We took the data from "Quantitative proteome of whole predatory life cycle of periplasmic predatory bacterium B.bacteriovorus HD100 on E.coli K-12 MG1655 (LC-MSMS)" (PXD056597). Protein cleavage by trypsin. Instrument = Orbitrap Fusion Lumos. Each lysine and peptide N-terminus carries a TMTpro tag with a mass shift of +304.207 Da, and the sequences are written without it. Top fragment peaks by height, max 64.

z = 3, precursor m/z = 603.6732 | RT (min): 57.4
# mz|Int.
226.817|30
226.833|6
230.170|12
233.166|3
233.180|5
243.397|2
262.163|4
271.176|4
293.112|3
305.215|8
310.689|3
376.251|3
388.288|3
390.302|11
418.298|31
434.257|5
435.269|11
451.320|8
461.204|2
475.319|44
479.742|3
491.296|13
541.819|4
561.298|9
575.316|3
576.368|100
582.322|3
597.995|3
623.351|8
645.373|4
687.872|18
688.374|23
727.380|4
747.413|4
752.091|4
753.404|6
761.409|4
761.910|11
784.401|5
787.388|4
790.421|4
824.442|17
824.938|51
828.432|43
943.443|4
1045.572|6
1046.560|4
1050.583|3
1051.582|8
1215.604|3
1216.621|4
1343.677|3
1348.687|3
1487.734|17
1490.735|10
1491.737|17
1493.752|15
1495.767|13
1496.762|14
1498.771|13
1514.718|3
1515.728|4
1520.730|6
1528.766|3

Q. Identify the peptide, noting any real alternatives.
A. {"EKDTYEFIR": "99%"}

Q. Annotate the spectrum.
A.
- y(3), 435.269
- y(5), 727.380
- y(6), 828.432
- y(7), 943.443
- y(8)++, 688.374
- b(1), 434.257
- b(3)++, 491.296
- b(4)++, 541.819
- b(5)++, 623.351
- b(6)++, 687.872
- b(7)++, 761.409
- y(2)-NH3, 271.176
- p-NH3+++, 597.995
- intact tag, 305.215

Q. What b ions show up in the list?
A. b1, b3, b4, b5, b6 and b7.